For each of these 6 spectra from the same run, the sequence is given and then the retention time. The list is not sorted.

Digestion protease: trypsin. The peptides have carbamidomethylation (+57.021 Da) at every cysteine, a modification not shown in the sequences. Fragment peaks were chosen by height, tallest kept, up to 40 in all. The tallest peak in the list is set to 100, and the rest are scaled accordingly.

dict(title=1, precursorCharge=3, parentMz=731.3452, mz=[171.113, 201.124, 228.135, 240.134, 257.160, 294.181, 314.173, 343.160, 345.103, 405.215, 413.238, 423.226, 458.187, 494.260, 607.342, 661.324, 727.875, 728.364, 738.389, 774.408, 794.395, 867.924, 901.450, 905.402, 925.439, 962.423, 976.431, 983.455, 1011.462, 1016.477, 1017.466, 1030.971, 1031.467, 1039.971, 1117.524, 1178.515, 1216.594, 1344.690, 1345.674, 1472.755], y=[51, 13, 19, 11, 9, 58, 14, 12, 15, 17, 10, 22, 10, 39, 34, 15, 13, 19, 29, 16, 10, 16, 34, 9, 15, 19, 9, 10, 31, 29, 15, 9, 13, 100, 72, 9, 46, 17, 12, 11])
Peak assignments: [(294.18, "y2 +FK"), (423.23, "y3 +E"), (494.26, "y4 +A"), (607.34, "y5 +L"), (738.39, "y6 +M"), (901.45, "y7 +Y"), (1016.48, "y8 +D"), (1117.52, "y9 +T"), (1216.59, "y10 +V"), (1344.69, "y11 +K"), (1472.76, "y12 +Q"), (794.40, "y13(2+) +D"), (867.92, "y14(2+) +F"), (925.44, "y15(2+) +D"), (1011.46, "y17(2+) +GD"), (1039.97, "y18(2+) +G"), (171.11, "b2 +LG"), (228.14, "b3 +G"), (343.16, "b4 +D"), (458.19, "b5 +D"), (976.43, "b9"), (405.22, "y3-H2O"), (727.88, "y12-H2O(2+)"), (728.36, "y12-NH3(2+)"), (1030.97, "y18-H2O(2+)"), (1031.47, "y18-NH3(2+)"), (201.12, "internal VT"), (257.16, "internal QK"), (314.17, "internal LAE"), (345.10, "internal GGDD")]
Sequence: LGGDDFDQKVTDYMLAEFK
Confidence in the match: secure, 99%
tR = 55.6 min

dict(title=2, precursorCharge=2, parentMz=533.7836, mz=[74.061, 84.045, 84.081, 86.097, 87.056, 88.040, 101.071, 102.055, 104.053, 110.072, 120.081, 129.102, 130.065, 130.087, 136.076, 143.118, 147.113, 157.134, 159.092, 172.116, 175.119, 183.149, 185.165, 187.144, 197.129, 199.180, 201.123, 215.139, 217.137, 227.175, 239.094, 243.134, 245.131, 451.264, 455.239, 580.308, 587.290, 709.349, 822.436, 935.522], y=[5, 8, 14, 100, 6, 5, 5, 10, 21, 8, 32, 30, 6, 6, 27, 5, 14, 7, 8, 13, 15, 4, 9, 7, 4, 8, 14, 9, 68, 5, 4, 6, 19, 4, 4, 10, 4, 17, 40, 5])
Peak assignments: [(175.12, "y1 +R"), (451.26, "y3 +IY"), (580.31, "y4 +E"), (709.35, "y5 +E"), (822.44, "y6 +L"), (935.52, "y7 +I"), (245.13, "b2 +MI"), (217.14, "a2"), (199.18, "internal IL-CO"), (215.14, "internal LE-CO"), (227.18, "internal IL"), (243.13, "internal LE"), (84.05, "imm. E-H2O"), (86.10, "imm. L/I"), (102.06, "imm. E"), (104.05, "imm. M"), (136.08, "imm. Y")]
Sequence: MILEEIYR
Confidence in the match: secure, 99%
tR = 48.1 min

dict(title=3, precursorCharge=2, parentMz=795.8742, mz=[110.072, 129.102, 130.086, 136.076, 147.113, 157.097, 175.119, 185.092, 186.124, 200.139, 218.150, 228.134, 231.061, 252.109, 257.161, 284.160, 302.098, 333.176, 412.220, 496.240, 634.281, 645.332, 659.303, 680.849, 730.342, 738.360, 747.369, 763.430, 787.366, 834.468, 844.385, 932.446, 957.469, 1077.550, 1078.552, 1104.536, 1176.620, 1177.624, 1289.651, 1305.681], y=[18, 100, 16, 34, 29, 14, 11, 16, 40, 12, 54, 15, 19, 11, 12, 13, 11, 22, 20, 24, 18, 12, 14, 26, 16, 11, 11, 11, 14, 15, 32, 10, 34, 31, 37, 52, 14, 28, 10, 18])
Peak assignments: [(147.11, "y1 +K"), (218.15, "y2 +A"), (333.18, "y3 +D"), (496.24, "y4 +Y"), (659.30, "y5 +Y"), (730.34, "y6 +A"), (844.39, "y7 +N"), (957.47, "y8 +L"), (1104.54, "y9 +F"), (1289.65, "y11 +GK"), (645.33, "y11(2+)"), (680.85, "y12(2+) +A"), (738.36, "y13(2+) +D"), (231.06, "b2 +DD"), (302.10, "b3 +A"), (634.28, "b6 +GKF"), (747.37, "b7 +L"), (932.45, "b9 +NA"), (129.10, "y1-H2O"), (130.09, "y1-NH3"), (200.14, "y2-H2O"), (787.37, "p-NH3(2+)"), (186.12, "internal GK"), (228.13, "internal LN"), (257.16, "internal AGK"), (136.08, "imm. Y")]
Sequence: DDAGKFLNAYYDAK
Confidence in the match: secure, 99%
tR = 43.4 min

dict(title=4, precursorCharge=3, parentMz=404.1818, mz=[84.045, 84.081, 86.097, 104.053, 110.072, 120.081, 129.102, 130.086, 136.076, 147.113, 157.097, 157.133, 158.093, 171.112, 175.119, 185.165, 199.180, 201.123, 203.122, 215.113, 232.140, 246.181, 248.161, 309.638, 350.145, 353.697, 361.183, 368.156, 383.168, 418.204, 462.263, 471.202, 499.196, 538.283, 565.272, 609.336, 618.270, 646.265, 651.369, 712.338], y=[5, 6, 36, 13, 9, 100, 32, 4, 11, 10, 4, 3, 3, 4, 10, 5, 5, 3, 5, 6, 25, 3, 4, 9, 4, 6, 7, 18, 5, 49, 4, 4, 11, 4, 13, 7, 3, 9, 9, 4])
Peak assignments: [(175.12, "y1 +R"), (232.14, "y2 +G"), (361.18, "y3 +E"), (418.20, "y4 +G"), (565.27, "y5 +F"), (712.34, "y6 +F"), (368.16, "b3 +TEH"), (499.20, "b4 +M"), (646.27, "b5 +F"), (158.09, "y1-NH3"), (215.11, "y2-NH3"), (350.15, "b3-H2O"), (471.20, "a4"), (618.27, "a5"), (84.05, "imm. E-H2O"), (104.05, "imm. M"), (110.07, "imm. H"), (120.08, "imm. F")]
Sequence: TEHMFFGEGR
Confidence in the match: secure, 99%
tR = 30.5 min

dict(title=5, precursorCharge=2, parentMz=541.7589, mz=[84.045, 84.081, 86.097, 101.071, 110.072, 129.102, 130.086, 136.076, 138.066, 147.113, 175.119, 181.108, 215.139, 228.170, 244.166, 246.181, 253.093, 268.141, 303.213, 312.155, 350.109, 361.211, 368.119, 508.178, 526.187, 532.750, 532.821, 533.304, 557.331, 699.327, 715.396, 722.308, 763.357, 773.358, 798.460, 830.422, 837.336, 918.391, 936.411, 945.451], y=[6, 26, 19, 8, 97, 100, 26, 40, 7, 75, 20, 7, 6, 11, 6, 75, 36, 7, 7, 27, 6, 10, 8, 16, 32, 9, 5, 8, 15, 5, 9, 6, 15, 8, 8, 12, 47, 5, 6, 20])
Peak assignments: [(147.11, "y1 +K"), (246.18, "y2 +V"), (361.21, "y3 +D"), (557.33, "y5 +PV"), (715.40, "y7 +GT"), (830.42, "y8 +D"), (945.45, "y9 +D"), (253.09, "b2 +HD"), (368.12, "b3 +D"), (526.19, "b5 +GT"), (722.31, "b7 +PV"), (837.34, "b8 +D"), (936.41, "b9 +V"), (129.10, "y1-H2O"), (130.09, "y1-NH3"), (228.17, "y2-H2O"), (350.11, "b3-H2O"), (508.18, "b5-H2O"), (918.39, "b9-H2O"), (532.75, "p-H2O(2+)"), (312.16, "internal PVD"), (84.08, "imm. K-NH3"), (110.07, "imm. H")]
Sequence: HDDGTPVDVK
Confidence in the match: secure, 99%
tR = 16.1 min

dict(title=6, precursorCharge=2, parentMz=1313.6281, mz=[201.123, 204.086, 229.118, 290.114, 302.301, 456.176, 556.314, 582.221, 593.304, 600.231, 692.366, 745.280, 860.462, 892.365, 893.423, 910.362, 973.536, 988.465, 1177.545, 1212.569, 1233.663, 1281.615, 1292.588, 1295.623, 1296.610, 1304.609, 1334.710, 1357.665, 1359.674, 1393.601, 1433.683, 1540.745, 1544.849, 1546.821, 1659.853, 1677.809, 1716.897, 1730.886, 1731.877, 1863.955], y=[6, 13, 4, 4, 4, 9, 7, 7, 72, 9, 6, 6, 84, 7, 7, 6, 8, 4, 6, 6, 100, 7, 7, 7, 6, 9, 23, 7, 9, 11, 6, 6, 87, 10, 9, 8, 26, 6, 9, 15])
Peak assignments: [(593.30, "y5"), (692.37, "y6 +V"), (860.46, "y8 +PA"), (1233.66, "y11 +PYL"), (1334.71, "y12 +T"), (1544.85, "y14 +PL"), (1716.90, "y16 +GD"), (1863.96, "y17 +F"), (600.23, "b5"), (910.36, "b7 +YF"), (1393.60, "b12"), (290.11, "b3-H2O"), (582.22, "b5-H2O"), (745.28, "b6-H2O"), (456.18, "internal YYE")]
Sequence: GSYYEYFGDPLTPYLPAVPSSFR
Confidence in the match: secure, 99%
tR = 57.9 min